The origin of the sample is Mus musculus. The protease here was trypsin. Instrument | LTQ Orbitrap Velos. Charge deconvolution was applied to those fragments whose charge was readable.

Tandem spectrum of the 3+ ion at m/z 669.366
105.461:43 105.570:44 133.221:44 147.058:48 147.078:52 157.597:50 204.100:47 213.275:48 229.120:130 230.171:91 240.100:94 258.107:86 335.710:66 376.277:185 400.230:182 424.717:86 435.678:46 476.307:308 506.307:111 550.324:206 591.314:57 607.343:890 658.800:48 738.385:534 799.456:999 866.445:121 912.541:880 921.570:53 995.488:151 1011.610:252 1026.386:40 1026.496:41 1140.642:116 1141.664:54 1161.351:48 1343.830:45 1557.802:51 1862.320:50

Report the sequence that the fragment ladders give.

Since the precursor at m/z 669.366 has charge 3+, its neutral mass is 2005.076 Da.

Series: y; read from: C-terminus; start: water plus a proton (19.018):
y1 376.277: +357.259 = K(+229.16)
y2 550.324: +174.047 = C(+71.04)
y3 607.343: +57.019 = G
y4 738.385: +131.042 = M
y5 866.445: +128.060 = Q
y6 995.488: +129.043 = E
From the final y ion to the whole peptide (MH+): 1010.60 = a gap (residues unknown)

b ladder, starting at 1.007 for a proton, read from the N-terminus:
b2 476.307: +475.300 = a gap that may be F + V, after taking off the terminal +229.16 (this step gives no order)
b ion 799.456: +323.149 = a gap that may be H + W (this step gives no order)
b ion 912.541: +113.085 = L/I
b ion 1011.610: +99.069 = V
b ion 1140.642: +129.032 = E

Sequence with mass gaps: [475.300][323.149]LVEQMGC[Propionamide]K[TMT6plex]. Leu and Ile weigh the same, so both are written L.

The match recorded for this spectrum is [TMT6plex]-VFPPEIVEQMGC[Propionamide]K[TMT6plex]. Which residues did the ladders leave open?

475.300 Da is [TMT6plex]-VF, whose residues add up to 475.300.
323.149 Da is PPE, whose residues add up to 323.148.
Calculated mass 2005.078 Da; observed 2005.076 Da.

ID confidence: 0.99
Annotated peaks:
m/z 376.277: y1+
m/z 550.324: y2+
m/z 607.343: y3+
m/z 738.385: y4+
m/z 866.445: y5+
m/z 995.488: y6+
m/z 476.307: b2+
m/z 799.456: b5+
m/z 912.541: b6+
m/z 1011.610: b7+
m/z 1140.642: b8+
m/z 229.120: int. VE
m/z 240.100: int. EQ-H2O
m/z 258.107: int. EQ
m/z 230.171: tag ion